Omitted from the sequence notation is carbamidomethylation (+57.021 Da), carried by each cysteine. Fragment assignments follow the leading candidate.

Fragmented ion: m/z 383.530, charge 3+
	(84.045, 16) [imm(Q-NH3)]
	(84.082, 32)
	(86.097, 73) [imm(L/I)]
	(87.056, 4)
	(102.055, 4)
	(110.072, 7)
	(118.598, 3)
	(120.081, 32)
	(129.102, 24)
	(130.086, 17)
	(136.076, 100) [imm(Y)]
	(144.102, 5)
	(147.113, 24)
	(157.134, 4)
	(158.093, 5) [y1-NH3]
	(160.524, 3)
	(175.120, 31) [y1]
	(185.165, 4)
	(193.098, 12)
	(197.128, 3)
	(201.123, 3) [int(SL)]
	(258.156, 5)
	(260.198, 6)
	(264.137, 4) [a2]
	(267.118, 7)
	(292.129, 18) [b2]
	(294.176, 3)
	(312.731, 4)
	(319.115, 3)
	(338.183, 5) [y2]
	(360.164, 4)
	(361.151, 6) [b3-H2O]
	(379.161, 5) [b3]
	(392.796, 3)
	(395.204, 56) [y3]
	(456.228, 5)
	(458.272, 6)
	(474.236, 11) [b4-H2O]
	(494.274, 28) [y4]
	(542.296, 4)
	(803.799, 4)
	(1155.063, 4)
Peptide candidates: {"QYSLYVGYR": "99%"}
PTMs: none; Formula: C54H77N13O15; Theoretical neutral mass: 1147.5662 Da; Intensity explained: 60%; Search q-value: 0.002; Order not shown by the fragments: Q1-Y2, L4-Y5

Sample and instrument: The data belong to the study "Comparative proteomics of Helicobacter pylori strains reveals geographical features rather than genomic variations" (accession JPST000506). Sample conditions: organism: Helicobacter pylori. Digested with trypsin.